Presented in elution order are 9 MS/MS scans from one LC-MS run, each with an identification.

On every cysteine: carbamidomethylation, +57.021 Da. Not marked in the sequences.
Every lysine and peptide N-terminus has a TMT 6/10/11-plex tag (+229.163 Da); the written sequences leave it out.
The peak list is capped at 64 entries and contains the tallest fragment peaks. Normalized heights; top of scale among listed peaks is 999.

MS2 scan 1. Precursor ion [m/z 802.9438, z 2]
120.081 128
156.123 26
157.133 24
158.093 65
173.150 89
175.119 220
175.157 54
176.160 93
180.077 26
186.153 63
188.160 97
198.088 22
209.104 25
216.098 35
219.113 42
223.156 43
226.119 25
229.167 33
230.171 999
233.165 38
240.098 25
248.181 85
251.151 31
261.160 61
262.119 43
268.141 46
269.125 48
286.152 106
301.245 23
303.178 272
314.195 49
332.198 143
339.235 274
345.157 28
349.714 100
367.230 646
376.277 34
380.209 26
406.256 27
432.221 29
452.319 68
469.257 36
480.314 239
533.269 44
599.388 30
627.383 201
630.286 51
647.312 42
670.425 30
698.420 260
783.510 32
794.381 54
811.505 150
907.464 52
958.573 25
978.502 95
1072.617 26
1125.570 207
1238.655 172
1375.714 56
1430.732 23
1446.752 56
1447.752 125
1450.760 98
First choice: HIFALFNTEQR - near certain
Elemental formula: C71[13C]4H114N19[15N]O19
Precursor error: +3.5 ppm
Bonds covered: 10 of 10
Ions assigned:
- whole tag, 230.171
- b1, 367.230
- a1, 339.235
- y2, 303.178
- b4, 698.420
- b2, 480.314
- y1, 175.119
- y9, 1125.570
- b3, 627.383
- y10, 1238.655
- b5, 811.505
- internal-IFA, 332.198
- imm(F), 120.081
- y2-NH3, 286.152
- y8, 978.502
- a2, 452.319
- y1-NH3, 158.093
- internal-IF, 261.160
- y6, 794.381
- y7, 907.464
- y5-NH3, 630.286
- y4, 533.269
- internal-FN, 262.119
- internal-FA, 219.113
- y5, 647.312
- internal-IF-CO, 233.165
- internal-NT, 216.098
- a5, 783.510
- a3, 599.388
- a4, 670.425
- y3, 432.221
- b5²⁺, 406.256
- b7, 1072.617
- b6, 958.573
- internal-NT-H2O, 198.088

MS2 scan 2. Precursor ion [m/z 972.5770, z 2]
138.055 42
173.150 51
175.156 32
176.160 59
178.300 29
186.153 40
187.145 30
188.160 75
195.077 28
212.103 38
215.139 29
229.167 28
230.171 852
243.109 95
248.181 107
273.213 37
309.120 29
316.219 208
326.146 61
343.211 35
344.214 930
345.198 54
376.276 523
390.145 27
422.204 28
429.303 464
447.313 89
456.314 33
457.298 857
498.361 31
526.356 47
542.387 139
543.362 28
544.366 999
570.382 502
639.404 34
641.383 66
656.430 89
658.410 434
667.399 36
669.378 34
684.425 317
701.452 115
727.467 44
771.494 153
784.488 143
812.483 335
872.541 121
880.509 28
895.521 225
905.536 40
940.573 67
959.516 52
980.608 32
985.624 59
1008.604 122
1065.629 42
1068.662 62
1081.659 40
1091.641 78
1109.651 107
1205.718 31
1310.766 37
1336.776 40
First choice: NLINQM(ox)LTINPAK - near certain
Elemental formula: C80[13C]8H152N20[15N]2O24S
Precursor error: +5.9 ppm
Bonds covered: 12 of 12
Ions assigned:
- y3, 544.366
- b1, 344.214
- b2, 457.298
- whole tag, 230.171
- y1, 376.276
- b3, 570.382
- a2, 429.303
- y4, 658.410
- b5, 812.483
- b4, 684.425
- b6-CH4SO, 895.521
- a1, 316.219
- y5, 771.494
- a5, 784.488
- a3, 542.387
- b7-CH4SO, 1008.604
- y6, 872.541
- b8-CH4SO, 1109.651
- internal-NQ, 243.109
- y2, 447.313
- a4, 656.430
- prec-CH4SO²⁺, 940.573
- y4-NH3, 641.383
- y8-CH4SO, 1068.662
- y7, 985.624
- b6, 959.516
- y3-H2O, 526.356
- b10-CH4SO, 1336.776
- internal-NP, 212.103
- y10-CH4SO, 1310.766
- b4-NH3, 667.399
- internal-LT-CO, 187.145
- internal-LT, 215.139
- internal-NQM(ox), 390.145

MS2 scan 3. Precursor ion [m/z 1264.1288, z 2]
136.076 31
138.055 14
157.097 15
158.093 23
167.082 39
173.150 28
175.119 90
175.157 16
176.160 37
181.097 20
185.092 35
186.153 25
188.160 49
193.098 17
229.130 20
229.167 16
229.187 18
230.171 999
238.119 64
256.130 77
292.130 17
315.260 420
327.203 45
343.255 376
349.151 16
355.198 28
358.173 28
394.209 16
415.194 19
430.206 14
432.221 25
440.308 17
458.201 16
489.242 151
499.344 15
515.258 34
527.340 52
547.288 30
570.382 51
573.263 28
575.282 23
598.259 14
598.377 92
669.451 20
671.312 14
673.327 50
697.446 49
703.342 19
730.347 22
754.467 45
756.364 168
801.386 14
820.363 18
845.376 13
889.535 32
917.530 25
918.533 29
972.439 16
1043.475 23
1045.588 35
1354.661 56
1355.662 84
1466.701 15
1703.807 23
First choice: IPSAVGYQPTLATDM(ox)GTM(ox)QER - near certain
Elemental formula: C104[13C]4H176N27[15N]O37S2
Precursor error: +5.3 ppm
Bonds covered: 10 of 20
Ions assigned:
- whole tag, 230.171
- a1, 315.260
- b1, 343.255
- b4, 598.377
- y1, 175.119
- internal-PSA, 256.130
- internal-PSA-H2O, 238.119
- b3, 527.340
- a4, 570.382
- y6-CH4SO, 673.327
- b5, 697.446
- b6, 754.467
- b8, 1045.588
- y4-CH4SO, 515.258
- a7, 889.535
- imm(Y), 136.076
- b7 M+1, 918.533
- internal-PSAV, 355.198
- b7, 917.530
- y3, 432.221
- y1-NH3, 158.093
- internal-PSAVGY, 575.282
- a5, 669.451
- y3-NH3, 415.194
- y7-CH4SO, 820.363
- b2, 440.308
- internal-GYQ, 349.151
- a3, 499.344

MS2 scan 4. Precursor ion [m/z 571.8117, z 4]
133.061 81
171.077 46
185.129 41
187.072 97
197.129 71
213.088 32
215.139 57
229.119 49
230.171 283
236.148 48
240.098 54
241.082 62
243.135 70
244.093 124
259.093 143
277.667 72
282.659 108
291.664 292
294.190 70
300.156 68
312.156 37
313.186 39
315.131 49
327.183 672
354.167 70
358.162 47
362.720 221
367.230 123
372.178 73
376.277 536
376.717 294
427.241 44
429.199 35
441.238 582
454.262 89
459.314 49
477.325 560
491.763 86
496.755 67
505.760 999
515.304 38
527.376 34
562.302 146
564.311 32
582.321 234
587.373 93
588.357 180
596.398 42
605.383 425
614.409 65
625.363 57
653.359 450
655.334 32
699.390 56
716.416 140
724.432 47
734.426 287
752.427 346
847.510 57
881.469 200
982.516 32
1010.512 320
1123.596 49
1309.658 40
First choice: HSQAVEELADQLEQTK - near certain
Elemental formula: C92[13C]8H164N24[15N]2O34
Precursor error: +2.8 ppm
Bonds covered: 14 of 15
Ions assigned:
- b7²⁺, 505.760
- b4²⁺, 327.183
- b6²⁺, 441.238
- y2, 477.325
- y1, 376.277
- b4, 653.359
- y3, 605.383
- b5, 752.427
- b7, 1010.512
- b5²⁺, 376.717
- b3²⁺, 291.664
- y4, 734.426
- whole tag, 230.171
- b3, 582.321
- b6, 881.469
- y3-NH3, 588.357
- b8²⁺, 562.302
- internal-EE, 259.093
- y4-H2O, 716.416
- internal-DQ, 244.093
- b1, 367.230
- b3-H2O²⁺, 282.659
- internal-AD, 187.072
- y3-H2O, 587.373
- b2, 454.262
- internal-EEL, 372.178
- internal-EL, 243.135
- y3-H2O²⁺, 294.190
- internal-EEL-H2O, 354.167
- internal-AVE, 300.156
- b7-H2O²⁺, 496.755
- internal-EE-H2O, 241.082
- y5, 847.510
- internal-EL-CO, 215.139
- a4, 625.363
- b8, 1123.596
- internal-ADQ, 315.131
- internal-VE, 229.119
- y2-H2O, 459.314
- a5, 724.432
- internal-VEE, 358.162
- internal-LA, 185.129
- b10, 1309.658
- internal-AVEE, 429.199
- b3-H2O, 564.311
- b10²⁺, 655.334
- a7, 982.516

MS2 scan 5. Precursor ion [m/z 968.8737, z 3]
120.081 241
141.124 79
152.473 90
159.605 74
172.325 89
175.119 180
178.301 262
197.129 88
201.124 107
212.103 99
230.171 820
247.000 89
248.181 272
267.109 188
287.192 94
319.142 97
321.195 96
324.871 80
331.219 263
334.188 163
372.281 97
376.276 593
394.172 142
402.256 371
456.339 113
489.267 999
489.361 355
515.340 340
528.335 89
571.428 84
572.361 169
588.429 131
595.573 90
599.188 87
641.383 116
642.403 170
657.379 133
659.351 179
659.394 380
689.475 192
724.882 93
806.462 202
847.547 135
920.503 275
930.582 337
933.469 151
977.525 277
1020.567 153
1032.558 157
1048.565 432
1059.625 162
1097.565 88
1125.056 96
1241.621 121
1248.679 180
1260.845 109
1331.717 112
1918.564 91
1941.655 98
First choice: TAIGSFNGALSTVPVHEM(ox)GTTVIK - near certain
Elemental formula: C123[13C]8H216N30[15N]2O39S
Precursor error: +5.5 ppm
Bonds covered: 15 of 23
Ions assigned:
- whole tag, 230.171
- y1, 376.276
- b9, 1048.565
- b5, 659.394
- b2, 402.256
- y2, 489.361
- b3, 515.340
- y7-CH4SO, 930.582
- b8, 977.525
- b7, 920.503
- b1, 331.219
- imm(F), 120.081
- b6, 806.462
- y4, 689.475
- internal-HE, 267.109
- b11, 1248.679
- b4, 572.361
- internal-PVH, 334.188
- y8-CH4SO, 1059.625
- a9, 1020.567
- y6, 847.547
- y3, 588.429
- b5-H2O, 641.383
- b12-H2O, 1331.717
- internal-LS, 201.124
- internal-FNG, 319.142
- internal-VP, 197.129

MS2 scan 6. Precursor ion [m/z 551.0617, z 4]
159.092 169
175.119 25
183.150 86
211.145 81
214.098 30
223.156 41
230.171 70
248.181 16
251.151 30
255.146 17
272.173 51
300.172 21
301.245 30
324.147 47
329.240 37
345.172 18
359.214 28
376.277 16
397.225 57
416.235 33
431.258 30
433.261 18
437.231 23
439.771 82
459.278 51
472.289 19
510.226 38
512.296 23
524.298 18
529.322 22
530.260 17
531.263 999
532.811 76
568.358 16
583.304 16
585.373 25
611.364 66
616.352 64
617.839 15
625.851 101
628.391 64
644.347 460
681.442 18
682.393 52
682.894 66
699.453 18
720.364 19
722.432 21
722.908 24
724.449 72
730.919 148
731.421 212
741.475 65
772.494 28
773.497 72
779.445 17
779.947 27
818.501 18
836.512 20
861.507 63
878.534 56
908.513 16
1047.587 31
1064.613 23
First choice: EGDLPPLWWHIVTRPR - near certain
Elemental formula: C101[13C]4H158N27[15N]O24
Precursor error: +3.1 ppm
Bonds covered: 14 of 15
Ions assigned:
- b3, 531.263
- b4, 644.347
- y11²⁺ M+1, 731.421
- imm(W), 159.092
- y11²⁺, 730.919
- y9²⁺, 625.851
- internal-LP-CO, 183.150
- y7²⁺, 439.771
- internal-LP, 211.145
- y8²⁺, 532.811
- y6-NH3, 724.449
- whole tag, 230.171
- y5-NH3, 611.364
- y10²⁺ M+1, 682.894
- y6, 741.475
- y5, 628.391
- a4, 616.352
- y7-NH3, 861.507
- internal-PLW, 397.225
- y7, 878.534
- y10²⁺, 682.393
- y2, 272.173
- internal-WH, 324.147
- internal-HI-CO, 223.156
- internal-WWH, 510.226
- b2, 416.235
- y8-NH3, 1047.587
- y7-NH3²⁺, 431.258
- internal-HI, 251.151
- b1, 359.214
- y12²⁺ M+1, 779.947
- y1, 175.119
- internal-WHI, 437.231
- y4-NH3, 512.296
- y8, 1064.613
- y4, 529.322
- internal-LW, 300.172
- internal-PLWWH, 720.364
- y8-NH3²⁺, 524.298
- y12²⁺, 779.445
- y2-NH3, 255.146
- internal-PLWW, 583.304

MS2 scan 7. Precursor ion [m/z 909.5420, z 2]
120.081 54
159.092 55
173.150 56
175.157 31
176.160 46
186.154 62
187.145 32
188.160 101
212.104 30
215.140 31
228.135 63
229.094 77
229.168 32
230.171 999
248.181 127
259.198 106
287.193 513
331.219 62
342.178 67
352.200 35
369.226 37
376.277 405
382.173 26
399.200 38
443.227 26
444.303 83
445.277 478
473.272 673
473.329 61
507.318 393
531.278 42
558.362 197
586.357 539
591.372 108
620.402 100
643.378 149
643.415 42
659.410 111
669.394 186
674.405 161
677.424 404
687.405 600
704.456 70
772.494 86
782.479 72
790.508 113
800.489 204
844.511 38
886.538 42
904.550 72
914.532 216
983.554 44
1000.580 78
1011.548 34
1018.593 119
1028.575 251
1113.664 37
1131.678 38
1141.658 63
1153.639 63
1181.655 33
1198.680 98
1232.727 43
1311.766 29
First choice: GWLTINNIGIMK - near certain
Elemental formula: C78[13C]8H142N18[15N]2O20S
Precursor error: +3.0 ppm
Bonds covered: 11 of 11
Ions assigned:
- whole tag, 230.171
- b2, 473.272
- b4, 687.405
- b3, 586.357
- b1, 287.193
- a2, 445.277
- y1, 376.277
- y4, 677.424
- y2, 507.318
- b7, 1028.575
- b6, 914.532
- b5, 800.489
- a3, 558.362
- b4-H2O, 669.394
- y7, 1018.593
- y5, 790.508
- y4-H2O, 659.410
- a1, 259.198
- y3, 620.402
- b9, 1198.680
- a5, 772.494
- a7, 1000.580
- internal-NN, 229.094
- y6, 904.550
- b5-H2O, 782.479
- internal-INN, 342.178
- internal-IN, 228.135
- b8, 1141.658
- imm(W), 159.092
- y9, 1232.727
- a6, 886.538
- y8, 1131.678
- internal-NNIG, 399.200
- a8, 1113.664
- b7-NH3, 1011.548
- b9-NH3, 1181.655
- internal-LT-CO, 187.145
- internal-LT, 215.140
- b10, 1311.766
- internal-TINN, 443.227

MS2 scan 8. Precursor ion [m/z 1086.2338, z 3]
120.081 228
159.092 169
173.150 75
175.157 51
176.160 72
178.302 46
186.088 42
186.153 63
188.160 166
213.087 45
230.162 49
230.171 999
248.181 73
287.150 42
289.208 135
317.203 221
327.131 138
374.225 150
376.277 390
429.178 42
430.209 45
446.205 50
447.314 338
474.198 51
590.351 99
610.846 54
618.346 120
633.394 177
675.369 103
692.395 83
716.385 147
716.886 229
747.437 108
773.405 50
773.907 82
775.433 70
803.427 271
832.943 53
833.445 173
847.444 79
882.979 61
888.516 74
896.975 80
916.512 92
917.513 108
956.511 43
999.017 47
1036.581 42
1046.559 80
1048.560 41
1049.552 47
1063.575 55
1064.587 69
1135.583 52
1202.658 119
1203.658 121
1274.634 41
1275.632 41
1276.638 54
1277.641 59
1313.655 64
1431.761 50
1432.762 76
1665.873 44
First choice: SGPFGQIFRPDNFVFGQSGAGNNWAK - near certain
Elemental formula: C144[13C]8H220N38[15N]2O40
Precursor error: +5.4 ppm
Bonds covered: 14 of 25
Ions assigned:
- whole tag, 230.171
- y1, 376.277
- y2, 447.314
- b6, 803.427
- b11²⁺ M+1, 716.886
- imm(F), 120.081
- b1, 317.203
- y3, 633.394
- imm(W), 159.092
- b2, 374.225
- b11²⁺, 716.385
- internal-PDN, 327.131
- a1, 289.208
- b9-NH3 M+1, 1203.658
- b4, 618.346
- b9-NH3, 1202.658
- y4, 747.437
- b5, 675.369
- a4, 590.351
- b7, 916.512
- y13-H2O²⁺, 773.907
- y8, 1046.559
- y14-H2O²⁺, 847.444
- b11 M+1, 1432.762
- a7, 888.516
- a6, 775.433
- b8 M+1, 1064.587
- b8, 1063.575
- internal-PDNF, 474.198
- b11, 1431.761
- b12²⁺, 773.405
- internal-PD, 213.087
- internal-PFGQ, 430.209
- internal-GQ, 186.088

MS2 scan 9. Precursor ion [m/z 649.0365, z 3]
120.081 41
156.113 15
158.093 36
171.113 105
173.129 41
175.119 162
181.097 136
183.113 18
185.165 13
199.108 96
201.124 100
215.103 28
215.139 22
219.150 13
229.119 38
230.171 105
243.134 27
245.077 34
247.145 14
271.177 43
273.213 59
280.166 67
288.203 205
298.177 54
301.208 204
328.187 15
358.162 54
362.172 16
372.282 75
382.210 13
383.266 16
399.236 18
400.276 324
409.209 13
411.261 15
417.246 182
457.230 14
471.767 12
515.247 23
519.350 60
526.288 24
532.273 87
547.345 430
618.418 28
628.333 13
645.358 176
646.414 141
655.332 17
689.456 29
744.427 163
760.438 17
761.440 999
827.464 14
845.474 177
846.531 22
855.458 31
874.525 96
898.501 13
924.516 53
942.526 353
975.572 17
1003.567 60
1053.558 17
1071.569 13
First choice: AVFVDLEPTVIDEIR - near certain
Elemental formula: C86[13C]4H146N19[15N]O27
Precursor error: +5.4 ppm
Bonds covered: 14 of 14
Ions assigned:
- b5, 761.440
- b3, 547.345
- y8, 942.526
- b2, 400.276
- y2, 288.203
- b1, 301.208
- y3, 417.246
- y7, 845.474
- y5, 645.358
- y6, 744.427
- y1, 175.119
- b4, 646.414
- internal-PT-H2O, 181.097
- internal-PT-CO, 171.113
- whole tag, 230.171
- internal-TV, 201.124
- b6, 874.525
- internal-PT, 199.108
- y4, 532.273
- a2, 372.282
- internal-PTV-H2O, 280.166
- b7, 1003.567
- a3, 519.350
- a1, 273.213
- internal-PTV, 298.177
- internal-DLE, 358.162
- y8-H2O, 924.516
- y2-NH3, 271.177
- imm(F), 120.081
- internal-TV-CO, 173.129
- internal-DL, 229.119
- y1-NH3, 158.093
- internal-DE, 245.077
- a4, 618.418
- internal-VD, 215.103
- internal-LE, 243.134
- internal-PTVID, 526.288
- y4-NH3, 515.247
- a6, 846.531
- internal-LE-CO, 215.139
- internal-TV-H2O, 183.113
- y3-H2O, 399.236
- internal-PTVIDE, 655.332
- y9-H2O, 1053.558
- a7, 975.572
- internal-FVD, 362.172
- internal-VDL, 328.187
- internal-PTVI, 411.261
- internal-VDLE, 457.230
- internal-VF, 247.145
- y7-H2O, 827.464
- internal-VF-CO, 219.150
- y5-NH3, 628.333
- y9, 1071.569
- y8²⁺, 471.767

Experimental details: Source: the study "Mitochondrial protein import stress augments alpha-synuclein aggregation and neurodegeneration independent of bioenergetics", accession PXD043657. The specimen is from Mus musculus. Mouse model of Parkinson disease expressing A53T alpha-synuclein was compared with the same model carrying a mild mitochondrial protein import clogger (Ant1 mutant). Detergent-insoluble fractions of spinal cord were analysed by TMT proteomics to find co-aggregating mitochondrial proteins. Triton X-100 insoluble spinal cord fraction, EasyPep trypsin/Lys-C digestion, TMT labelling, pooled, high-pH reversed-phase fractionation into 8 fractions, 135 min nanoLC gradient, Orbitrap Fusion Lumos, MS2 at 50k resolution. The digestion used trypsin. The instrument in this experiment was Orbitrap Fusion Lumos.